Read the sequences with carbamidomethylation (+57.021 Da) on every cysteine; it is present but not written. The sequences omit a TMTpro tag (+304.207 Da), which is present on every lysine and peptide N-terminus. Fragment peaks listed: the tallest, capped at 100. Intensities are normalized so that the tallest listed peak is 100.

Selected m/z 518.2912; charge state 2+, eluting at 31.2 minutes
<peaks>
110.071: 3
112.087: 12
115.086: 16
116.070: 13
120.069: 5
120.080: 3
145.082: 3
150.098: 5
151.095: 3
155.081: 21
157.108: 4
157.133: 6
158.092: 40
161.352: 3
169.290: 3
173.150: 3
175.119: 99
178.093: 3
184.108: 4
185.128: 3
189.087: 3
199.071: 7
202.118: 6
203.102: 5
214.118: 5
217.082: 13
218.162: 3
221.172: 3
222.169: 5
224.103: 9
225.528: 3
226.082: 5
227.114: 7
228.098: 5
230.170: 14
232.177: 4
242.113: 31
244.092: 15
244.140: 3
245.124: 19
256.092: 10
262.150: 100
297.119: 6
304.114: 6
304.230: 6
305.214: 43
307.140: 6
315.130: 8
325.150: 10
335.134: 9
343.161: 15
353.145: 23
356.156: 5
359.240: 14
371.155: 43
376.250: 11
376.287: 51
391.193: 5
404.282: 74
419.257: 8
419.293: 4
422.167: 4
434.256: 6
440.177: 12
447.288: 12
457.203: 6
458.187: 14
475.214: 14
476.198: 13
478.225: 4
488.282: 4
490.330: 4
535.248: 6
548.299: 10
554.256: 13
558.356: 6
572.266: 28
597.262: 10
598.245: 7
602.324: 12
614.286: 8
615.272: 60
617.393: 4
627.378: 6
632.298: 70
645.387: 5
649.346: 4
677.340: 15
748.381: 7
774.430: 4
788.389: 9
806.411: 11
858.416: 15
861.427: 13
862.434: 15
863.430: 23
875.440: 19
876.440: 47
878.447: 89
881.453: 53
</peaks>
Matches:
* VPGSESR (99%)
Modified residues: only the fixed ones
Theoretical neutral mass: 1034.5681 Da
Explained intensity: 47%
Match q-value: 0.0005
Protein match: Transport and Golgi organization protein 1 homolog (Mia3, Q8BI84)
Residues: 243-249
Taxon: Mus musculus
Precursor neutral mass: 1034.568 Da
Annotated peaks: 112.087 -> imm(R-NH3) | 157.108 -> y1-H2O+ | 158.092 -> y1-NH3+ | 175.119 -> y1+ | 224.103 -> internal PGS-H2O | 242.113 -> internal PGS | 244.140 -> y2-H2O+ | 245.124 -> y2-NH3+ | 262.150 -> y2+ | 304.114 -> internal SES | 305.214 -> intact tag | 371.155 -> internal PGSE | 376.287 -> a1+ | 391.193 -> y3+ | 404.282 -> b1+ | 458.187 -> internal PGSES | 478.225 -> y4+ | 535.248 -> y5+ | 558.356 -> b3+ | 614.286 -> y6-H2O+ | 615.272 -> y6-NH3+ | 617.393 -> a4+ | 627.378 -> b4-H2O+ | 632.298 -> y6+ | 645.387 -> b4+ | 774.430 -> b5+

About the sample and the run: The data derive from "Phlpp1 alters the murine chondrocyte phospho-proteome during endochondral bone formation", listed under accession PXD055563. Origin (species): Mus musculus. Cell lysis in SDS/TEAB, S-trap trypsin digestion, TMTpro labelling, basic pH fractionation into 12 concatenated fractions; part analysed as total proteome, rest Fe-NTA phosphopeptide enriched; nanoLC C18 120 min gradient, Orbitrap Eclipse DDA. Sample conditions: material: chondrocytes; extract: total protein (unenriched); fraction: 09. Enzymatic digestion was performed using trypsin.